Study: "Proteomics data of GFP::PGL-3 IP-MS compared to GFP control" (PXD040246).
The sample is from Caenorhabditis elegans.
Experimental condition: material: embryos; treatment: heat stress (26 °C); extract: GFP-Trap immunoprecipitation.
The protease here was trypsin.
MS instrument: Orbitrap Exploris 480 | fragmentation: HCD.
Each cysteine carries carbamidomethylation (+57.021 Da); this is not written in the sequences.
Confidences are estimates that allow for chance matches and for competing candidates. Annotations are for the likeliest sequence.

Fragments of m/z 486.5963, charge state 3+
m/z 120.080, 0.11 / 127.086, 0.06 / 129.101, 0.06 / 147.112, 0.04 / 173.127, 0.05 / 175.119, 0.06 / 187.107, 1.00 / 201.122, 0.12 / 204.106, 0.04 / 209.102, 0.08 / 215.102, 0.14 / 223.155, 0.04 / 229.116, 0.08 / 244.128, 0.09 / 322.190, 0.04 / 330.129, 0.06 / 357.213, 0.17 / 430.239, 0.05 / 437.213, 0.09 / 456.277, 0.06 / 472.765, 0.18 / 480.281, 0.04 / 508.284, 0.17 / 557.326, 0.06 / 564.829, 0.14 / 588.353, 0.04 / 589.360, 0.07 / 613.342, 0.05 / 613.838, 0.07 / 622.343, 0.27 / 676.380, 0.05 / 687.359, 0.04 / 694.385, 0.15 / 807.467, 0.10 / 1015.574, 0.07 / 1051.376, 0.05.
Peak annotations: [(147.112, "y1 +K"), (244.128, "y2 +N(-17.03)"), (357.213, "y3 +I"), (456.277, "y4 +V"), (557.326, "y5 +T"), (694.385, "y6 +H"), (807.467, "y7 +I"), (472.765, "y8 2+ +H"), (1015.574, "y9 +A"), (508.284, "y9 2+"), (564.829, "y10 2+ +L"), (622.343, "y11 2+ +D"), (215.102, "b2 +DV"), (330.129, "b3 +D"), (129.101, "y1-H2O"), (676.380, "y6-H2O"), (613.342, "y11-H2O 2+"), (613.838, "y11-NH3 2+"), (187.107, "a2"), (173.127, "internal-TV-CO"), (201.122, "internal-TV"), (209.102, "internal-AH"), (229.116, "internal-DL"), (437.213, "internal-DLAH")]
Match: DVDLAHIHTVIN(-17.03)K (prob. 75%)
Measured neutral mass: 1456.767 Da